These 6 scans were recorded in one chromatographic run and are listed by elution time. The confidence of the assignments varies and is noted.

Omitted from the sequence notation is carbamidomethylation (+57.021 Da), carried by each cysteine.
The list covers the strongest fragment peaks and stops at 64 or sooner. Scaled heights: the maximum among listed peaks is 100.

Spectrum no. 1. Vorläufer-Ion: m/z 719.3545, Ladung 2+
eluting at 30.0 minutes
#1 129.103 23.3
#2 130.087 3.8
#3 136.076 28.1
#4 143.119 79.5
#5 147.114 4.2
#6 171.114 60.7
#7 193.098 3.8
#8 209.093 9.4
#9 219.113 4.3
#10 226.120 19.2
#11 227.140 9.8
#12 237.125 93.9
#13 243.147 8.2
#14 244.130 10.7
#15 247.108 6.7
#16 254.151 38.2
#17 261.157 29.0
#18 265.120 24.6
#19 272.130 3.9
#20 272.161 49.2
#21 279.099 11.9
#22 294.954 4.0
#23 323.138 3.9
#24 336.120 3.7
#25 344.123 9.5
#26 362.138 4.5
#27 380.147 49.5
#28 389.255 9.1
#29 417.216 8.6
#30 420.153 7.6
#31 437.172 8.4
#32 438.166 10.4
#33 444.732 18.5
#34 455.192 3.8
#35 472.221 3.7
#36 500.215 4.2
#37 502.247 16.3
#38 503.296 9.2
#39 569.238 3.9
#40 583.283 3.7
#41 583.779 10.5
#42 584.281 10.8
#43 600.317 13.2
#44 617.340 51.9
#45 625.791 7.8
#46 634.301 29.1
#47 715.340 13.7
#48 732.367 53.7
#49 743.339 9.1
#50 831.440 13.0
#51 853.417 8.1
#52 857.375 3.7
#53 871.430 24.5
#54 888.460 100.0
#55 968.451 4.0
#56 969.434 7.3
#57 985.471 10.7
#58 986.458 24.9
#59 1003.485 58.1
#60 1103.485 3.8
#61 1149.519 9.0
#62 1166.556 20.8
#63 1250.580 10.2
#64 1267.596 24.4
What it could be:
* AVTYN[Deamidated]GVDNNKNK	0.99
Molecular formula: C60H96N18O23 | From protein: Septin-7 (SEPTIN7, Q16181) | Protein's organism: Homo sapiens | Precursor neutral mass: 1436.694 Da
Fragment annotation:
| m/z | ion |
|---|---|
| 147.114 | y1 |
| 261.157 | y2 |
| 389.255 | y3 |
| 503.296 | y4 |
| 617.340 | y5 |
| 732.367 | y6 |
| 831.440 | y7 |
| 888.460 | y8 |
| 444.732 | y8++ |
| 1003.485 | y9 |
| 502.247 | y9++ |
| 1166.556 | y10 |
| 583.779 | y10++ |
| 1267.596 | y11 |
| 634.301 | y11++ |
| 171.114 | b2 |
| 272.161 | b3 |
| 129.103 | y1-H2O |
| 130.087 | y1-NH3 |
| 243.147 | y2-H2O |
| 244.130 | y2-NH3 |
| 600.317 | y5-NH3 |
| 715.340 | y6-NH3 |
| 871.430 | y8-NH3 |
| 985.471 | y9-H2O |
| 986.458 | y9-NH3 |
| 1149.519 | y10-NH3 |
| 1250.580 | y11-NH3 |
| 625.791 | y11-NH3++ |
| 254.151 | b3-H2O |
| 417.216 | b4-H2O |
| 143.119 | a2 |
| 237.125 | int(TY-CO) |
| 247.108 | int(TY-H2O) |
| 265.120 | int(TY) |
| 279.099 | int(YN[Deamidated]) |
| 336.120 | int(YN[Deamidated]G) |
| 344.123 | int(DNN) |
| 362.138 | int(TYN[Deamidated]-H2O) |
| 380.147 | int(TYN[Deamidated]) |
| 437.172 | int(TYN[Deamidated]G) |
| 136.076 | imm. Y |
| 584.281 | y10++ iso1 |

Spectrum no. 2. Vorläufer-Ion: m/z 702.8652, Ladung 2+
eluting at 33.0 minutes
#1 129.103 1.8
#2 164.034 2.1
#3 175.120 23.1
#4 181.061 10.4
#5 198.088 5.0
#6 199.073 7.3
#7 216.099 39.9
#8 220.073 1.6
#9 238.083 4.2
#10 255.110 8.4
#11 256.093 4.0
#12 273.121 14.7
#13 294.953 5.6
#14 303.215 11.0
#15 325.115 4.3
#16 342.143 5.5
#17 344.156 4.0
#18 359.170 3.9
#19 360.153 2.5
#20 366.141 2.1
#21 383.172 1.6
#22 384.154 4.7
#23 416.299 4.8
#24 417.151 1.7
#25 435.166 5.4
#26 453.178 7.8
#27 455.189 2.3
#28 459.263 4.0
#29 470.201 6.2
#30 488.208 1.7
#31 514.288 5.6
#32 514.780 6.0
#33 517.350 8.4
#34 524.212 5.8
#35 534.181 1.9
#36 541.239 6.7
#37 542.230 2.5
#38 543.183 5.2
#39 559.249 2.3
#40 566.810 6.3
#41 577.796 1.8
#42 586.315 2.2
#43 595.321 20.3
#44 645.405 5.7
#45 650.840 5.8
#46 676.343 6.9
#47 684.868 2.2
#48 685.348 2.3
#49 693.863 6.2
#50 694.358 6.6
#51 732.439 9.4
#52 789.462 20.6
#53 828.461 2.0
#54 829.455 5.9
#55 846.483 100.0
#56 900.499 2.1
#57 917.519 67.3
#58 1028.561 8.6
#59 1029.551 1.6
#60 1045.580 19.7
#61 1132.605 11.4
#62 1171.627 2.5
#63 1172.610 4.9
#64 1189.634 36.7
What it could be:
* SQGSQAGGSQTLKR	0.99
Molecular formula: C55H97N21O22 | From protein: Septin-6 (SEPTIN6, Q14141) | Protein's organism: Homo sapiens | Precursor neutral mass: 1403.716 Da
Fragment annotation:
| m/z | ion |
|---|---|
| 175.120 | y1 |
| 303.215 | y2 |
| 416.299 | y3 |
| 517.350 | y4 |
| 645.405 | y5 |
| 732.439 | y6 |
| 789.462 | y7 |
| 846.483 | y8 |
| 917.519 | y9 |
| 459.263 | y9++ |
| 1045.580 | y10 |
| 1132.605 | y11 |
| 566.810 | y11++ |
| 1189.634 | y12 |
| 595.321 | y12++ |
| 216.099 | b2 |
| 273.121 | b3 |
| 360.153 | b4 |
| 488.208 | b5 |
| 559.249 | b6 |
| 829.455 | y8-NH3 |
| 900.499 | y9-NH3 |
| 1028.561 | y10-NH3 |
| 514.288 | y10-H2O++ |
| 514.780 | y10-NH3++ |
| 1171.627 | y12-H2O |
| 1172.610 | y12-NH3 |
| 586.315 | y12-H2O++ |
| 650.840 | y13-NH3++ |
| 198.088 | b2-H2O |
| 199.073 | b2-NH3 |
| 255.110 | b3-H2O |
| 256.093 | b3-NH3 |
| 342.143 | b4-H2O |
| 470.201 | b5-H2O |
| 541.239 | b6-H2O |
| 693.863 | precursor-H2O++ |
| 694.358 | precursor-NH3++ |
| 344.156 | int(GSQA) |

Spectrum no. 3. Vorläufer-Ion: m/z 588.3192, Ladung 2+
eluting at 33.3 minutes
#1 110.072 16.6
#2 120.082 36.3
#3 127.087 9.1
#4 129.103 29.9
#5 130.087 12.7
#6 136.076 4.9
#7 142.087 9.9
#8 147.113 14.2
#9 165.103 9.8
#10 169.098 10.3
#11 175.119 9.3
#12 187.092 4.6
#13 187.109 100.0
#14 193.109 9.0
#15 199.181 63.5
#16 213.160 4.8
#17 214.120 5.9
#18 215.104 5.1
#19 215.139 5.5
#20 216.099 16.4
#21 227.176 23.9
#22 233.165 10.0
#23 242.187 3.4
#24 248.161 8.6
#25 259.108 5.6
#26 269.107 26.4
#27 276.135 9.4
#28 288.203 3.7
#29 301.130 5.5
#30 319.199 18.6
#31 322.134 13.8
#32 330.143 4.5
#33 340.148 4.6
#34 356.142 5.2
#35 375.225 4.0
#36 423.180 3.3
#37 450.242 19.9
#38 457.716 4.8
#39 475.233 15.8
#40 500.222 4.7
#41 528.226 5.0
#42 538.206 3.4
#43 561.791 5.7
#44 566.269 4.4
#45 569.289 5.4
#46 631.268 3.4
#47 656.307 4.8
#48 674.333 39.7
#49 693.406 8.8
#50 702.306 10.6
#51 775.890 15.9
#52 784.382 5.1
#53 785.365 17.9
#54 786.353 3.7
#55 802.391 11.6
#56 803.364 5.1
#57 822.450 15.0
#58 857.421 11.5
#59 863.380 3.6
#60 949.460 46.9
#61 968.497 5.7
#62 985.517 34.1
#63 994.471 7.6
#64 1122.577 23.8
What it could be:
* LLFQSHMATK	0.99
Molecular formula: C53H86N14O14S | From protein: Septin-10 (SEPTIN10, Q9P0V9) | Protein's organism: Homo sapiens | Precursor neutral mass: 1174.624 Da
Fragment annotation:
| m/z | ion |
|---|---|
| 147.113 | y1 |
| 248.161 | y2 |
| 319.199 | y3 |
| 450.242 | y4 |
| 674.333 | y6 |
| 802.391 | y7 |
| 949.460 | y8 |
| 475.233 | y8++ |
| 227.176 | b2 |
| 129.103 | y1-H2O |
| 130.087 | y1-NH3 |
| 569.289 | y5-H2O |
| 784.382 | y7-H2O |
| 785.365 | y7-NH3 |
| 199.181 | a2 |
| 216.099 | int(QS) |
| 269.107 | int(HM) |
| 276.135 | int(FQ) |
| 340.148 | int(HMA) |
| 356.142 | int(SHM) |
| 110.072 | imm. H |
| 120.082 | imm. F |

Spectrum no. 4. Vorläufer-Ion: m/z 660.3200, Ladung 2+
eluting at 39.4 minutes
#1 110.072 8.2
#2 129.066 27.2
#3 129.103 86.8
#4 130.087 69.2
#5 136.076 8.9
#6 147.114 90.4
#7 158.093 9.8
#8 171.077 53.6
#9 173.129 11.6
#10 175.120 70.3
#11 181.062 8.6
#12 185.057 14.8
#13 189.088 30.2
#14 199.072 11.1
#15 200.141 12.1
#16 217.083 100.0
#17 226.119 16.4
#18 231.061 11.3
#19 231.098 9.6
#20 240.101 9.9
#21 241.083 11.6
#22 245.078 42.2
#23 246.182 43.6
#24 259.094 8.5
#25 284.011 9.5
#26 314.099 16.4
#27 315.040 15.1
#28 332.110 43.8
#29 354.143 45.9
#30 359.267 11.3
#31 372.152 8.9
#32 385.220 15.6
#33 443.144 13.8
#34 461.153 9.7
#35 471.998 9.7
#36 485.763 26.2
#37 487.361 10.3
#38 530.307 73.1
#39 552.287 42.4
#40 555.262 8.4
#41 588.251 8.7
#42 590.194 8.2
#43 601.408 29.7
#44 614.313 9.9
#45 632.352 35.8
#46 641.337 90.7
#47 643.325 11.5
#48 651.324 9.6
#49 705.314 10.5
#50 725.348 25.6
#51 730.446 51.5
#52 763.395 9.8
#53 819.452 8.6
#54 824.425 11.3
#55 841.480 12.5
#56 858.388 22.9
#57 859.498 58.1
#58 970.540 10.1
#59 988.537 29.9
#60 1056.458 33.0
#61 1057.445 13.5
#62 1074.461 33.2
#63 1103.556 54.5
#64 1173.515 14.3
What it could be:
* TDDEEENKLVK	0.99
Molecular formula: C54H90N14O24 | From protein: Septin-7 (SEPTIN7, Q16181) | Protein's organism: Homo sapiens | Precursor neutral mass: 1318.625 Da
Fragment annotation:
| m/z | ion |
|---|---|
| 147.114 | y1 |
| 246.182 | y2 |
| 359.267 | y3 |
| 487.361 | y4 |
| 601.408 | y5 |
| 730.446 | y6 |
| 859.498 | y7 |
| 988.537 | y8 |
| 1103.556 | y9 |
| 552.287 | y9++ |
| 217.083 | b2 |
| 332.110 | b3 |
| 461.153 | b4 |
| 590.194 | b5 |
| 1074.461 | b9 |
| 1173.515 | b10 |
| 129.103 | y1-H2O |
| 130.087 | y1-NH3 |
| 841.480 | y7-H2O |
| 485.763 | y8-H2O++ |
| 199.072 | b2-H2O |
| 314.099 | b3-H2O |
| 443.144 | b4-H2O |
| 1056.458 | b9-H2O |
| 1057.445 | b9-NH3 |
| 189.088 | a2 |
| 651.324 | precursor-H2O++ |
| 231.061 | int(DD) |
| 231.098 | int(EE-CO) |
| 241.083 | int(EE-H2O) |
| 245.078 | int(DE) |
| 259.094 | int(EE) |

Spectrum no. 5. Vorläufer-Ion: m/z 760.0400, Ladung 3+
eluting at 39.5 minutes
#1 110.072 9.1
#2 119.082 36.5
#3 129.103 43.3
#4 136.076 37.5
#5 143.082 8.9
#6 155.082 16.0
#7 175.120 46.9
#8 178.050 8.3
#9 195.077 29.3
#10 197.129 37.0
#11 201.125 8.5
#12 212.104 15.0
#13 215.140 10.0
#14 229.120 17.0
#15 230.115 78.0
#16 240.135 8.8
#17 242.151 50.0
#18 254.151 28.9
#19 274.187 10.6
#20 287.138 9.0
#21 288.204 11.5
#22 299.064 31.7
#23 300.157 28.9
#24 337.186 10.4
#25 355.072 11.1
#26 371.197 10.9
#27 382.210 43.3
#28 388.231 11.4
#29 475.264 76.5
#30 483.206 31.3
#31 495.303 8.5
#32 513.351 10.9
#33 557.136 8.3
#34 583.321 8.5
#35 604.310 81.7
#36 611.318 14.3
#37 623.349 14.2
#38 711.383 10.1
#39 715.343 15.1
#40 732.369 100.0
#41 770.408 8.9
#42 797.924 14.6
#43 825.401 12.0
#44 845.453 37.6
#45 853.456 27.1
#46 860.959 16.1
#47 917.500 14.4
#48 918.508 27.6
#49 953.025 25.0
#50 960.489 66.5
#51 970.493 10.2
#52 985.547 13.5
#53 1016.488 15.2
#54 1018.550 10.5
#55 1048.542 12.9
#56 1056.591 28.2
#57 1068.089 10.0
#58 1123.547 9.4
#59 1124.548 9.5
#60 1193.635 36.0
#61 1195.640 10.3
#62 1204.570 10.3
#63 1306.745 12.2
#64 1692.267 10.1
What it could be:
* TQPGVQLQ[Deamidated]SNTYDLQESNVR	0.70
* TQPGVQLQSN[Deamidated]TYDLQESNVR	0.25
The peaks do not settle the modification site.
From protein: Septin-6 (SEPTIN6, Q14141) | Protein's organism: Homo sapiens | Precursor neutral mass: 2277.098 Da
Fragment annotation, taking the likeliest candidate:
| m/z | ion |
|---|---|
| 175.120 | y1 |
| 274.187 | y2 |
| 388.231 | y3 |
| 475.264 | y4 |
| 604.310 | y5 |
| 732.369 | y6 |
| 845.453 | y7 |
| 960.489 | y8 |
| 1123.547 | y9 |
| 230.115 | b2 |
| 611.318 | b6 |
| 853.456 | b8 |
| 715.343 | y6-NH3 |
| 825.401 | y14-H2O++ |
| 1016.488 | y18-NH3++ |
| 212.104 | b2-H2O |
| 583.321 | a6 |
| 155.082 | int(PG) |
| 201.125 | int(DL-CO) |
| 229.120 | int(DL) |
| 242.151 | int(QL) |
| 254.151 | int(PGV) |
| 371.197 | int(QLQ[Deamidated]) |
| 382.210 | int(QPGV) |
| 136.076 | imm. Y |
| 1124.548 | y9 iso1 |

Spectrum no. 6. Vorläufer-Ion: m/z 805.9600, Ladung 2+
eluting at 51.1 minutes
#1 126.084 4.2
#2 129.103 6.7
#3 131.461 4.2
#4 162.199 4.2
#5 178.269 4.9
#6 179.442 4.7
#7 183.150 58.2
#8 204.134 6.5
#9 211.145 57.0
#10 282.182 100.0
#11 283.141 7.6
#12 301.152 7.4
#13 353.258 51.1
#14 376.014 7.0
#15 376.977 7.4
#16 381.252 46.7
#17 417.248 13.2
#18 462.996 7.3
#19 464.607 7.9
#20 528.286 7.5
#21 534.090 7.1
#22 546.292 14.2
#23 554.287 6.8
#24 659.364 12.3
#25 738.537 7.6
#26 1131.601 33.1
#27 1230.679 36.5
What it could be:
* PLAVVGSNTIIEVNGK	0.99
Molecular formula: C71H123N19O23 | From protein: Septin-7 (SEPTIN7, Q16181) | Protein's organism: Homo sapiens | Precursor neutral mass: 1609.905 Da
Fragment annotation:
| m/z | ion |
|---|---|
| 204.134 | y2 |
| 417.248 | y4 |
| 546.292 | y5 |
| 659.364 | y6 |
| 1131.601 | y11 |
| 1230.679 | y12 |
| 211.145 | b2 |
| 282.182 | b3 |
| 381.252 | b4 |
| 129.103 | y1-H2O |
| 301.152 | y3-NH3 |
| 528.286 | y5-H2O |
| 183.150 | a2 |
| 353.258 | a4 |

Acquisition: The sample under study is from Homo sapiens. Frag. method: HCD.